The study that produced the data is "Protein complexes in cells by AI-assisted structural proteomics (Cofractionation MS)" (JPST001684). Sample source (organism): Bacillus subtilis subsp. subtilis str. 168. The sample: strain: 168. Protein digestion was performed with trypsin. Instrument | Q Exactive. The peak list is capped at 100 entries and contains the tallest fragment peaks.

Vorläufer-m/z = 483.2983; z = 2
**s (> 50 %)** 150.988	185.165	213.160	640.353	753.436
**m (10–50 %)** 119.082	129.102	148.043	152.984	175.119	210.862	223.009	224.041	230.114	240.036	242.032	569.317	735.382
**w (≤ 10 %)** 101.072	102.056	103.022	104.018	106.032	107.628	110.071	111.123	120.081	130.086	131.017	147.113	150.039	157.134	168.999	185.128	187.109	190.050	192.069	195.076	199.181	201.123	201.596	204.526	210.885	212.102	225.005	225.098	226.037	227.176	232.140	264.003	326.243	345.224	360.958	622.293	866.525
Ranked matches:
#1 VLLASHLGR [firm]
Formula: C43H76N14O11; Calculated monoisotopic mass: 964.5818 Da; Error: +0.3 ppm; Share of listed intensity explained: 51%; Backbone bonds with an ion: 7 of 8; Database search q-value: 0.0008; Organism: Bacillus subtilis; Measured neutral mass: 964.582 Da
Matched peaks: {"175.119": "y1", "232.140": "y2", "345.224": "y3", "569.317": "y5", "640.353": "y6", "753.436": "y7", "866.525": "y8", "213.160": "b2", "326.243": "b3", "185.165": "a2", "157.134": "LA-CO internal", "185.128": "LA internal", "199.181": "LL-CO internal", "225.098": "SH internal", "227.176": "LL internal", "110.071": "immonium H"}